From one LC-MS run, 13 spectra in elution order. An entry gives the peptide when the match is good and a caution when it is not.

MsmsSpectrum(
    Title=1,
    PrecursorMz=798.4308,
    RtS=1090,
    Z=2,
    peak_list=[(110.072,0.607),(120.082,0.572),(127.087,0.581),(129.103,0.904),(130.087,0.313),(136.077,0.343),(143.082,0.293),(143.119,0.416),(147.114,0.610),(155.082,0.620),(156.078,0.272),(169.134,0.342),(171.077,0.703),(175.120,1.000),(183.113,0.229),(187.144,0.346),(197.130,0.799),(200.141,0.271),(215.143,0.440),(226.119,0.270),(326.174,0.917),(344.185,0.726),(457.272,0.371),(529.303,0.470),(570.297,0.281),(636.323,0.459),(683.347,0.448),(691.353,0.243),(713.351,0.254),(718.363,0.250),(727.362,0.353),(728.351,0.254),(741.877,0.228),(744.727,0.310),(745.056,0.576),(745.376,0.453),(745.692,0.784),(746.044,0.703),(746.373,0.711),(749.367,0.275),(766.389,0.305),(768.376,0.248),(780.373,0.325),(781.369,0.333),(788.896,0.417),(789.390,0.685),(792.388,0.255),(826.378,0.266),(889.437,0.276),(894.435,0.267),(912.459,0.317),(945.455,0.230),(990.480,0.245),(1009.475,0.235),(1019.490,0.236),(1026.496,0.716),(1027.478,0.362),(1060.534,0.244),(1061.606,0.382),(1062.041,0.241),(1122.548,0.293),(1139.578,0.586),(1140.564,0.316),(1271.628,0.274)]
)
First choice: LTEIINTQH(cam)ENVK
Probability: 60%
Not ruled out: LTEIINTQHE(cam)NVK (10%); something unlisted (30%)
Positional isomers that this scan does not fully resolve.
Observed mass: 1594.847 Da
Annotation (best match): 147.114 y1, 683.347 y5, 912.459 y7, 1026.496 y8, 1139.578 y9, 570.297 y9^2, 691.353 y11^2, 741.877 y12^2, 344.185 b3, 457.272 b4, 129.103 y1-H2O, 130.087 y1-NH3, 894.435 y7-H2O, 1009.475 y8-NH3, 1122.548 y9-NH3, 197.130 b2-H2O, 326.174 b3-H2O, 187.144 a2, 110.072 Imm-H

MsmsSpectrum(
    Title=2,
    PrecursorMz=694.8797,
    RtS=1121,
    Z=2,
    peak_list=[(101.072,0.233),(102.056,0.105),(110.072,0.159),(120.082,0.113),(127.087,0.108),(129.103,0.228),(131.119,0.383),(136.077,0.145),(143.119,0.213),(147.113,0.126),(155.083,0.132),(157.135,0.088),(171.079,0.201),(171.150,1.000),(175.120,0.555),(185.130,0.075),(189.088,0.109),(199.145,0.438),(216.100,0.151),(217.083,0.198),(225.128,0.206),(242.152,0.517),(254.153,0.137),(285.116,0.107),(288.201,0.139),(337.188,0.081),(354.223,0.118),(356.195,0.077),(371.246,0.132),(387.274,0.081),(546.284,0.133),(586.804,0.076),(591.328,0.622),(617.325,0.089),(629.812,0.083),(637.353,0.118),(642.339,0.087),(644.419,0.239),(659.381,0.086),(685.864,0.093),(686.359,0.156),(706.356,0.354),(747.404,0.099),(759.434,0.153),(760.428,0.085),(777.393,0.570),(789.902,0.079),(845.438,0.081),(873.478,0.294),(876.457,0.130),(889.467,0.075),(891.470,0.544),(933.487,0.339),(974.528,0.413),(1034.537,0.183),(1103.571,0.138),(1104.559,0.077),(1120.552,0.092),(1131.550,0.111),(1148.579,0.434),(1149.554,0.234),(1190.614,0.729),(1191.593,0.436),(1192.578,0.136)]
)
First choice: VVSETNDTK(fo)VLR
Probability: 90%
Modified residues: formylation on K9 | Bond coverage: 9 of 11 | Observed mass: 1387.745 Da
Annotation: 175.120 y1, 288.201 y2, 387.274 y3, 644.419 y5, 759.434 y6, 873.478 y7, 974.528 y8, 1103.571 y9, 1190.614 y10, 199.145 b2, 586.804 y10-H2O^2, 171.150 a2, 685.864 precursor-H2O^2, 686.359 precursor-NH3^2, 102.056 Imm-E

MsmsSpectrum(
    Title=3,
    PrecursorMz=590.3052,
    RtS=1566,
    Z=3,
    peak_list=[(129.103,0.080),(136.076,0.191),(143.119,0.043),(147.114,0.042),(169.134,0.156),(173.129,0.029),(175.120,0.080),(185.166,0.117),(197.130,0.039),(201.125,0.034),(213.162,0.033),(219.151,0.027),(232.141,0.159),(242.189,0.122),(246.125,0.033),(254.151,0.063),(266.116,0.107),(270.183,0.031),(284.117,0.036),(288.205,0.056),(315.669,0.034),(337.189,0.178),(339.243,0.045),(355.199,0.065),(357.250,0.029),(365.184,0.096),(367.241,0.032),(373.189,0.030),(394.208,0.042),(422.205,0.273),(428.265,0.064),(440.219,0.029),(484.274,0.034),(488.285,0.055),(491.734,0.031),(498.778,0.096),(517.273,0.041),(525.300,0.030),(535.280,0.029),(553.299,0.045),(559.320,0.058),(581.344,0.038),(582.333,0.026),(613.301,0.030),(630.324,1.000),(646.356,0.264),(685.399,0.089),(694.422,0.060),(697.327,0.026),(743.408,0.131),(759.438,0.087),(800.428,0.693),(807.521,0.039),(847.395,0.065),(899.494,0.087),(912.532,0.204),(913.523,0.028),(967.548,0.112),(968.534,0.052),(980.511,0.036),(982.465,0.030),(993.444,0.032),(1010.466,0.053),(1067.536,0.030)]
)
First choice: no peptide assigned
Observed mass: 1767.894 Da

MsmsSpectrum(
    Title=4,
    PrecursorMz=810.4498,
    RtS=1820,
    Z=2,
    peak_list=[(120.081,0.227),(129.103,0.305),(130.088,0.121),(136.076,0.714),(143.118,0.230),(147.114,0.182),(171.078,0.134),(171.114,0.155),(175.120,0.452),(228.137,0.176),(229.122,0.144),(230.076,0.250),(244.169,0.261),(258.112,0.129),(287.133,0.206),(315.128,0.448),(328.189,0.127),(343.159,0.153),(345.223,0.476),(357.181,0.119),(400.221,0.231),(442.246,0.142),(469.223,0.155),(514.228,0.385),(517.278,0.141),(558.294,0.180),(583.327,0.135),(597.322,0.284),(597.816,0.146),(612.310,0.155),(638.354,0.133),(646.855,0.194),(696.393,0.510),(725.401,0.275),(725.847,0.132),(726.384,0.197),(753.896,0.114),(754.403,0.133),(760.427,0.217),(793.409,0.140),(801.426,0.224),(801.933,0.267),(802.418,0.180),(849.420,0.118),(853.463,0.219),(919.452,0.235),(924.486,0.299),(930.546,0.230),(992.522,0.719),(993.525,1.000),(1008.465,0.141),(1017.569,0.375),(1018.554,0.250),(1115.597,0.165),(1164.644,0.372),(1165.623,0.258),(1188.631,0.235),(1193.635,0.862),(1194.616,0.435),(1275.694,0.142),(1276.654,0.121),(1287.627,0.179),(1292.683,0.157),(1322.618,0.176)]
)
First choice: LDVQFSGLTK(me)GDAVR
Probability: 85%
Not ruled out: something unlisted (15%)
Modified residues: methylation on K10 | Bond coverage: 10 of 14 | Observed mass: 1618.885 Da
Annotation: 175.120 y1, 345.223 y3, 517.278 y5, 760.427 y7, 930.546 y9, 1017.569 y10, 1164.644 y11, 1292.683 y12, 646.855 y12^2, 696.393 y13^2, 753.896 y14^2, 229.122 b2, 328.189 b3, 442.246 y4-H2O, 1275.694 y12-NH3, 638.354 y12-NH3^2, 801.426 precursor-H2O^2, 801.933 precursor-NH3^2, 120.081 Imm-F, 754.403 y14^2+i

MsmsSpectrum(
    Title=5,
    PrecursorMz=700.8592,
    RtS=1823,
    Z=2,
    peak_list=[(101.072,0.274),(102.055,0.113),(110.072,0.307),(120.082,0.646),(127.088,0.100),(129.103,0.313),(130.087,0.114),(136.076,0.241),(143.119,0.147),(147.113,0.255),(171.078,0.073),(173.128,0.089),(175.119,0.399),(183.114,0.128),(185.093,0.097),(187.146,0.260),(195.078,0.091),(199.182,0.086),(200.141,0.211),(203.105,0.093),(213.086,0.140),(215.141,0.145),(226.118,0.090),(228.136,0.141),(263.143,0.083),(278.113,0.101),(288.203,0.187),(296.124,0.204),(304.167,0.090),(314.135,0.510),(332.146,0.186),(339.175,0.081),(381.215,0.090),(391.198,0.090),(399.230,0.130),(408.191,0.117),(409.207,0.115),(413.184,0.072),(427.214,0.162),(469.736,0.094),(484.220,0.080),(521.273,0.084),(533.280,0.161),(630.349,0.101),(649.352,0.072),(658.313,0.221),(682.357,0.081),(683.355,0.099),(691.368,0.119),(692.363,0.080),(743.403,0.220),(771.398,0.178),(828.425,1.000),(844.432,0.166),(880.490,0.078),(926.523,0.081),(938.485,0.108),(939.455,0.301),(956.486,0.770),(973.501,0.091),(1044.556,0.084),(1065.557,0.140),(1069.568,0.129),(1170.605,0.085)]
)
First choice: ETTIQGLD(-h2o)GLSER
Probability: 85%
Not ruled out: something unlisted (15%)
Modified residues: dehydration on D8 | Bond coverage: 9 of 12 | Observed mass: 1399.704 Da
Annotation: 175.119 y1, 304.167 y2, 391.198 y3, 658.313 y6, 771.398 y7, 828.425 y8, 956.486 y9, 1069.568 y10, 1170.605 y11, 332.146 b3, 743.403 b7, 938.485 y9-H2O, 939.455 y9-NH3, 469.736 y9-H2O^2, 213.086 b2-H2O, 314.135 b3-H2O, 427.214 b4-H2O, 102.055 a1, 203.105 a2, 187.146 internal-TI-CO, 215.141 internal-TI, 381.215 internal-LD(-h2o)GL, 101.072 Imm-Q

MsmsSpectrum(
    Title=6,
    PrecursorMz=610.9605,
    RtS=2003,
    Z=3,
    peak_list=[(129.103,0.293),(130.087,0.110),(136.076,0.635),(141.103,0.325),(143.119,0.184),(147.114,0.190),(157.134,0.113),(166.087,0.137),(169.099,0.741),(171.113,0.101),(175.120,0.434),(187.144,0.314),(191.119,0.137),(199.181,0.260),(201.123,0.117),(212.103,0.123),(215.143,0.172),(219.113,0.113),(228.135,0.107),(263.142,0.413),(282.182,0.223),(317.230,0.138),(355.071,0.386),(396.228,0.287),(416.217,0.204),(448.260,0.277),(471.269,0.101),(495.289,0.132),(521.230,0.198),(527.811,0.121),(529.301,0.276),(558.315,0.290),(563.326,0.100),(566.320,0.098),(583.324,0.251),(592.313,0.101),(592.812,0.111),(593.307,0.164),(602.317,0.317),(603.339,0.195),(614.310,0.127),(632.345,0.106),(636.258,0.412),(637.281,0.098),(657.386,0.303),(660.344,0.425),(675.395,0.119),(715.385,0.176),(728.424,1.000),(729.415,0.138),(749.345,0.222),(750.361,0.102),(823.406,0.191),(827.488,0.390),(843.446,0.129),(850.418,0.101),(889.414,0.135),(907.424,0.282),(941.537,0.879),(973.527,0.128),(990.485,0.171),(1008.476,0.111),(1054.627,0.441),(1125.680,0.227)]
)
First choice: not identified
Observed mass: 1829.860 Da

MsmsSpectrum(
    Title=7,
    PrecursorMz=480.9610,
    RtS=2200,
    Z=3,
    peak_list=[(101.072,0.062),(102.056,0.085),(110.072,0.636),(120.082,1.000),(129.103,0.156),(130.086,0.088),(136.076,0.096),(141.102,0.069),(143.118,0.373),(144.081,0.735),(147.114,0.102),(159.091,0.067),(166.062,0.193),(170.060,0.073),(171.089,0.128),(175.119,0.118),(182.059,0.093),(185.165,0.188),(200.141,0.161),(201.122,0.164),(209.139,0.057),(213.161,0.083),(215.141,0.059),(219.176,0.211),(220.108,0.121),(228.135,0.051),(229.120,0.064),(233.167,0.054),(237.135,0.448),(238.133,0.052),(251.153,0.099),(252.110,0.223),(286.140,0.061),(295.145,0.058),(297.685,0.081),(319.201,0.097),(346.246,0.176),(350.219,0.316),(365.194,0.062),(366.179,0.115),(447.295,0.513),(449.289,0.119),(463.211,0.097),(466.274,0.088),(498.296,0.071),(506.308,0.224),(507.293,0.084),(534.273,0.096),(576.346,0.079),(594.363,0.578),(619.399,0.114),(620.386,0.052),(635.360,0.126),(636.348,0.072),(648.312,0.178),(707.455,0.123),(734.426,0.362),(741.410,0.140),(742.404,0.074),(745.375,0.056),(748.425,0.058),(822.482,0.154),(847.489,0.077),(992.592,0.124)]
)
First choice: VHLVGIDIFTGK(me)K
Probability: 90%
Modified residues: methylation on K12 | Bond coverage: 10 of 12 | Observed mass: 1439.861 Da
Annotation: 147.114 y1, 346.246 y3, 447.295 y4, 594.363 y5, 297.685 y5^2, 707.455 y6, 822.482 y7, 992.592 y9, 237.135 b2, 350.219 b3, 449.289 b4, 506.308 b5, 619.399 b6, 734.426 b7, 129.103 y1-H2O, 130.086 y1-NH3, 215.141 y4-H2O^2, 576.346 y5-H2O, 209.139 a2, 185.165 internal-LV-CO, 200.141 internal-GK(me), 201.122 internal-ID-CO, 213.161 internal-LV, 229.120 internal-ID, 251.153 internal-HL, 286.140 internal-GID, 110.072 Imm-H, 120.082 Imm-F

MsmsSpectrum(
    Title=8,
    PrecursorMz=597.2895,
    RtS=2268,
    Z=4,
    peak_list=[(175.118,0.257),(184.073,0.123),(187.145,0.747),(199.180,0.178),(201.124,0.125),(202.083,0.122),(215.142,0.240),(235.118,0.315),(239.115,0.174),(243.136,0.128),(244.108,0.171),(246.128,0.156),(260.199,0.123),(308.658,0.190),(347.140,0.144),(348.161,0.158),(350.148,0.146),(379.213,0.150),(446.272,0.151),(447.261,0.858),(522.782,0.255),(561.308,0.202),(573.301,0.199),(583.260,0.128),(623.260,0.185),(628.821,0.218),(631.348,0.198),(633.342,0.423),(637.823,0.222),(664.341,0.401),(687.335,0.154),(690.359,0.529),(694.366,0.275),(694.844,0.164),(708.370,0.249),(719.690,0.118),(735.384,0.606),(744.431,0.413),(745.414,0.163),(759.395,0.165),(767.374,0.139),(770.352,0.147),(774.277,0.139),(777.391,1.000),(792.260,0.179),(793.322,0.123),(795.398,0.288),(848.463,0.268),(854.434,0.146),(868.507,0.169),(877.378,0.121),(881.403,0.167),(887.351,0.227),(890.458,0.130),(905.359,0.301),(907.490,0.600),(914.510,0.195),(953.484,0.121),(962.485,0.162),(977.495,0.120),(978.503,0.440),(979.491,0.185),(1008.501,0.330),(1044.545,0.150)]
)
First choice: NDPHLC(cam)DFIETHYLNEQVK(me)
Probability: 50%
Not ruled out: NDPHLC(cam)DFIETHYLNE(me)QVK (35%); something unlisted (15%)
Positional isomers that this scan does not fully resolve.
Observed mass: 2385.129 Da
Annotation (best match): 260.199 y2, 631.348 y5, 744.431 y6, 907.490 y7, 1044.545 y8, 522.782 y8^2, 573.301 y9^2, 637.823 y10^2, 694.366 y11^2, 687.335 y16^3, 719.690 y17^3, 890.458 y7-NH3, 628.821 y10-H2O^2, 759.395 y12-NH3^2, 202.083 a2, 350.148 internal-DPH, 623.260 internal-PHLC(cam)D

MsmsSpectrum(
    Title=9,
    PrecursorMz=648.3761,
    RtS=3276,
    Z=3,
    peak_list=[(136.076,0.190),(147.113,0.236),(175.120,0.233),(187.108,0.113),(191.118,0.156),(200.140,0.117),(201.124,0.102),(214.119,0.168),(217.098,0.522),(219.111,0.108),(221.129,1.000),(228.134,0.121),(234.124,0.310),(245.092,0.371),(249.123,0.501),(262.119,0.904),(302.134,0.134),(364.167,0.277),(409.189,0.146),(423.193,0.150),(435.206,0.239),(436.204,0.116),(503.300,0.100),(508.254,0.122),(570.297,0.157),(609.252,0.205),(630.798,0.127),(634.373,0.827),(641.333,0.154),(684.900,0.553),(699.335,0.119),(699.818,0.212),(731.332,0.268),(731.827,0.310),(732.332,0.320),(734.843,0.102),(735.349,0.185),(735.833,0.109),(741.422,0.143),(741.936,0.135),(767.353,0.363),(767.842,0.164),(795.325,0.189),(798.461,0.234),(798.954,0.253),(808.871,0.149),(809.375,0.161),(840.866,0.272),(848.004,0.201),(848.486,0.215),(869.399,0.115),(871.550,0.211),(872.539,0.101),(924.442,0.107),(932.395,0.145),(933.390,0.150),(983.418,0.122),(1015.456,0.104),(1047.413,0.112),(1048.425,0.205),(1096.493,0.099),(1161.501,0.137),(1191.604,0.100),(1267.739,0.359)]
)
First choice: none found
Observed mass: 1942.106 Da

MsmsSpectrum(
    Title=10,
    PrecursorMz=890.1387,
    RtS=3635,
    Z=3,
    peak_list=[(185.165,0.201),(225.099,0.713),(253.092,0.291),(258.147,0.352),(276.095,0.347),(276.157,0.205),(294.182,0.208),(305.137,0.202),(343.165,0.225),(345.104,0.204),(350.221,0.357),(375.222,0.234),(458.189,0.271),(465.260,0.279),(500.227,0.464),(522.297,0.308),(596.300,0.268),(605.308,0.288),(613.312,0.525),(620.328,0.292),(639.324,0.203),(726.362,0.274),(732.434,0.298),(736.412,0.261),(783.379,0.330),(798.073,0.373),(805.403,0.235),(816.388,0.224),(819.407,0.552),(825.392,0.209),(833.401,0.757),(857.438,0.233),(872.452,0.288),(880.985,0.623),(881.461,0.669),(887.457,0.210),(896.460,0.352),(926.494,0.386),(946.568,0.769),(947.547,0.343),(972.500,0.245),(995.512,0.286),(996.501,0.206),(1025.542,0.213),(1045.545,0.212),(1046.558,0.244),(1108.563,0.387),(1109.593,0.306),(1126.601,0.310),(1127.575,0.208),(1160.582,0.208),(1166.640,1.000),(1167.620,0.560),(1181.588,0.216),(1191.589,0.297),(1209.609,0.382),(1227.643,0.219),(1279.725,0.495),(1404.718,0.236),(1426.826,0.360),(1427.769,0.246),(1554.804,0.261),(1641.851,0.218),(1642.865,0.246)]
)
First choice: VIHDNFGIVEGLM(ox)TTVH(cam)AITATQK
Probability: 40%
Not ruled out: something unlisted (60%)
Observed mass: 2667.394 Da
Annotation: 732.434 y7, 926.494 y8, 1126.601 y10, 1045.545 y19^2, 819.407 y22^3, 350.221 b3, 726.362 b6, 783.379 b7, 896.460 b8, 995.512 b9, 1181.588 b11, 258.147 y2-NH3, 1109.593 y10-NH3, 639.324 b12-NH3^2, 185.165 a2

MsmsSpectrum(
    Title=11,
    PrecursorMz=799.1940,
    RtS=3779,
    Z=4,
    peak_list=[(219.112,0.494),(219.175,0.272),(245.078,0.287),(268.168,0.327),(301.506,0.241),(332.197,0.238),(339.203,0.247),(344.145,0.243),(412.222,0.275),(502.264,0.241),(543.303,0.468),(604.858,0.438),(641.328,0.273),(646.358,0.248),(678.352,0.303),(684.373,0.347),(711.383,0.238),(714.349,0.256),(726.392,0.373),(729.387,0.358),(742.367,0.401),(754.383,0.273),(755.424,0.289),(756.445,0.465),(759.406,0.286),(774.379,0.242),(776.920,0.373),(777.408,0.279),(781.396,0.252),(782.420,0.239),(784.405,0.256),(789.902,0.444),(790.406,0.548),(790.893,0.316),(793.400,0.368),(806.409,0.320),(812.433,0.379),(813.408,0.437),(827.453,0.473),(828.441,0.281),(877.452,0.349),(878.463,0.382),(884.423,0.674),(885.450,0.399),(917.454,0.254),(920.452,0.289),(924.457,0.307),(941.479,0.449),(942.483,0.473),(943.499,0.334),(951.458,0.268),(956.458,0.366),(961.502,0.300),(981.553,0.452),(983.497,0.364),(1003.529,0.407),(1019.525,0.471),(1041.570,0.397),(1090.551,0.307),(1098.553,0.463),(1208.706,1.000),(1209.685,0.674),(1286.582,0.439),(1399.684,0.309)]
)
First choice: AFLADPSAFVAAAPVAAATTAAPAAAAAPAK(me)VEAK
Probability: 25%
Not ruled out: AFLADPSAFVAAAPVAAATTAAPAAAAAPAKVE(me)AK (10%); something unlisted (65%)
Positional isomers that this scan does not fully resolve.
Observed mass: 3192.747 Da
Annotation (best match): 1208.706 y13, 604.858 y13^2, 981.553 y22^2, 1041.570 y34^3, 219.112 b2, 332.197 b3, 920.452 b9, 1019.525 b10, 1090.551 b11

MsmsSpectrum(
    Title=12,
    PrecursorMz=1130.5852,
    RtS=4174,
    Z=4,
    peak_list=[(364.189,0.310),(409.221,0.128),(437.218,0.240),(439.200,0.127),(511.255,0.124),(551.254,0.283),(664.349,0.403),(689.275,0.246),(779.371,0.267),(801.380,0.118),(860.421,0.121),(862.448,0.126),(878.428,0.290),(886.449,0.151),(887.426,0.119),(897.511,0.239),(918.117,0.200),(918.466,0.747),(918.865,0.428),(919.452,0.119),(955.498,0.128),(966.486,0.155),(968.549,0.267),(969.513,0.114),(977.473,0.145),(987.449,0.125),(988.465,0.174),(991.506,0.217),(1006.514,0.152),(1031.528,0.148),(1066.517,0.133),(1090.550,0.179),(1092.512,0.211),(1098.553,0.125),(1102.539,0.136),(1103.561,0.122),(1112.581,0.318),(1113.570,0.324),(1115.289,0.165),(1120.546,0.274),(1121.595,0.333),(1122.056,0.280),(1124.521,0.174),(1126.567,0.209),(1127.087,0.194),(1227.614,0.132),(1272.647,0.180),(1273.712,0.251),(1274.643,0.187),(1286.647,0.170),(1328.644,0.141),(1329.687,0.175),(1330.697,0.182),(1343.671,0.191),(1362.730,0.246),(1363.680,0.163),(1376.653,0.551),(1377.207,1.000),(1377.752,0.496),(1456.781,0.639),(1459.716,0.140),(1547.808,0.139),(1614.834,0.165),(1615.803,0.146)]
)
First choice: not identified
Observed mass: 4518.312 Da

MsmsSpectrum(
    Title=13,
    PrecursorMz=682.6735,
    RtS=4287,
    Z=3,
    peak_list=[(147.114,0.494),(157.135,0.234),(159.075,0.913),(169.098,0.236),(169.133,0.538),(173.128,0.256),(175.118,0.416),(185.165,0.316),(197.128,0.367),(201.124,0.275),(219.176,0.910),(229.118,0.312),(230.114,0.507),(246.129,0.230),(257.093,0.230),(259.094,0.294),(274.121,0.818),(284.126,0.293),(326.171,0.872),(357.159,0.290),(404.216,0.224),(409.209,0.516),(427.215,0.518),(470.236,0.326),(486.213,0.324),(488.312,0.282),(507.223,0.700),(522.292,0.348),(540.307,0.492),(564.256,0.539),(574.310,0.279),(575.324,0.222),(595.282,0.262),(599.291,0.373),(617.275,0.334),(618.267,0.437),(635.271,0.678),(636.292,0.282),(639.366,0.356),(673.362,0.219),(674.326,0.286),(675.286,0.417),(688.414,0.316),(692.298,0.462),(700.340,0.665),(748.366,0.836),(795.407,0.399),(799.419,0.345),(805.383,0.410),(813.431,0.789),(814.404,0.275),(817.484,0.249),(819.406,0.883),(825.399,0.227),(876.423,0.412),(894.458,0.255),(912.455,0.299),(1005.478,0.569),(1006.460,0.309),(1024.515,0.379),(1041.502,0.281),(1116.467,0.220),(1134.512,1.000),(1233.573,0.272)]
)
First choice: IC(cam)PVETLVEEAIQC(cam)AE(cam)K
Probability: 65%
Not ruled out: IC(cam)PVETLVEE(cam)AIQC(cam)AEK (5%); something unlisted (30%)
Positional isomers that this scan does not fully resolve.
Observed mass: 2044.999 Da
Annotation (best match): 147.114 y1, 404.216 y3, 564.256 y4, 692.298 y5, 805.383 y6, 876.423 y7, 1005.478 y8, 1134.512 y9, 1233.573 y10, 274.121 b2, 470.236 b4, 599.291 b5, 700.340 b6, 813.431 b7, 675.286 y5-NH3, 795.407 b7-H2O, 894.458 b8-H2O, 246.129 a2, 326.171 internal-PVE, 357.159 internal-C(cam)PV, 540.307 internal-PVETL

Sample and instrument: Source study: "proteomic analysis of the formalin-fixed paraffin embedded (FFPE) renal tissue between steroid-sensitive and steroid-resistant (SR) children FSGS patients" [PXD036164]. In terms of species, the sample is from Homo sapiens. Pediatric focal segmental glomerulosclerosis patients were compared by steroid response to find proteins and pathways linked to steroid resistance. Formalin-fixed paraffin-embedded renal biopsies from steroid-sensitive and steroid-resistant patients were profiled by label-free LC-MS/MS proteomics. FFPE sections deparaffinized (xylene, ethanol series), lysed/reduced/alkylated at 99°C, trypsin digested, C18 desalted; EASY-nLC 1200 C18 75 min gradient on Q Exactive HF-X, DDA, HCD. Protease for the digest: trypsin. The method of fragmentation was HCD.